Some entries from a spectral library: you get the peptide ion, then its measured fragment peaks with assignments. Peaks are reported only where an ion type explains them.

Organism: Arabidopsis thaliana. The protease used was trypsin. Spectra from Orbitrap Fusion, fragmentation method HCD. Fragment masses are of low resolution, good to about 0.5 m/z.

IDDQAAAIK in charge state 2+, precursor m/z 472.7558
201.1	23% = a2
229.1	25% = b2
260.2	16% = y2
331.2	15% = y3
359.2	13% = y7^2
402.4	22% = y4
584.4	12% = y6-17
601.3	18% = y6
716.4	52% = y7
717.3	24% = y7+i
813.3	5% = y8-18
831.4	100% = y8
832.4	44% = y8+i
Chance of being right: 0.99

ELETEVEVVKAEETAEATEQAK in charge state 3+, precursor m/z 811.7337
201.0	19% = y2-17
215.2	100% = a2
225.1	28% = b2-18
243.1	32% = b2
328.1	24% = y3-18
455.2	20% = b4-18
475.2	18% = y4
576.3	17% = y5
647.4	44% = y6
703.6	56% = y13^2
753.0	16% = y14^2
776.4	47% = y7
777.4	19% = y7+i
847.4	28% = y8
867.2	41% = y16^2
916.5	36% = y17^2
948.5	29% = y9
949.4	18% = y9+i
1031.9	82% = y19^2
1077.5	17% = y10
1095.9	29% = y20^2
1277.6	34% = y12
1278.6	33% = y12+i
Chance of being right: 0.99